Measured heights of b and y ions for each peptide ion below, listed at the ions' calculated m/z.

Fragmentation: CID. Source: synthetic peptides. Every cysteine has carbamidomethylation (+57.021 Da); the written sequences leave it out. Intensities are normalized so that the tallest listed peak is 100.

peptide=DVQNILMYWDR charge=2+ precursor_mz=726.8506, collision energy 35
215.103	1	b2
290.146	7	y2
343.161	4	b3
385.668	1	y5++
442.210	1	y6++
457.204	9	b4
476.225	31	y3
570.288	58	b5
619.803	33	y9++
639.289	51	y4
669.337	2	y10++
683.372	31	b6
770.329	48	y5
814.413	26	b7
883.413	100	y6
977.476	23	b8
996.497	7	y7
1110.540	13	y8
1163.555	9	b9
1238.599	3	y9
1278.582	3	b10

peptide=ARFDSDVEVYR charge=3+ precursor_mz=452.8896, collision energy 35
175.119	12	y1
188.111	1	b3++
219.129	2	y3++
228.146	2	b2
245.624	1	b4++
283.650	15	y4++
289.140	1	b5++
333.184	23	y5++
338.182	35	y2
346.654	10	b6++
375.214	1	b3
390.698	1	y6++
396.188	100	b7++
434.214	3	y7++
437.251	56	y3
460.709	8	b8++
490.241	5	b4
510.243	26	b9++
565.262	3	y9++
566.293	80	y4
577.273	4	b5
591.775	3	b10++
643.312	1	y10++
665.362	2	y5
692.300	36	b6
780.389	1	y6
791.368	17	b7
920.411	5	b8
982.448	1	y8
1019.479	1	b9
1129.516	1	y9
1182.543	1	b10

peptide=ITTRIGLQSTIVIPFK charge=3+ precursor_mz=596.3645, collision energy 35
196.121	1	y3++
215.139	5	b2
293.190	1	b5++
294.181	4	y2
302.197	1	y5++
316.187	1	b3
358.739	10	y6++
378.242	4	b7++
391.234	64	y3
409.263	5	y7++
442.272	30	b8++
452.779	6	y8++
472.288	9	b4
485.788	16	b9++
504.318	57	y4
516.808	10	y9++
536.311	60	b10++
573.350	12	y10++
603.386	97	y5
642.388	54	b12++
642.393	54	b6
658.403	4	y12++
698.930	18	b13++
716.471	100	y6
736.453	9	y13++
747.456	3	b14++
755.477	17	b7
786.977	89	y14++
817.518	26	y7
820.990	7	b15++
837.501	25	y15++
883.536	14	b8
904.550	37	y8
970.568	5	b9
1032.609	1	y9
1071.616	8	b10
1145.693	1	y10
1184.700	1	b11
1283.768	2	b12

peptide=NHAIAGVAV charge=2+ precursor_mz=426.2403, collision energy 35
118.086	1	y1
189.123	38	y2
252.109	1	b2
254.137	1	b5++
282.648	1	b6++
288.192	1	y3
323.146	1	b3
332.182	13	b7++
345.213	4	y4
367.701	100	b8++
416.250	6	y5
436.230	8	b4
507.267	4	b5
529.334	1	y6
564.289	2	b6
600.372	1	y7
663.357	86	b7
734.394	53	b8
737.430	1	y8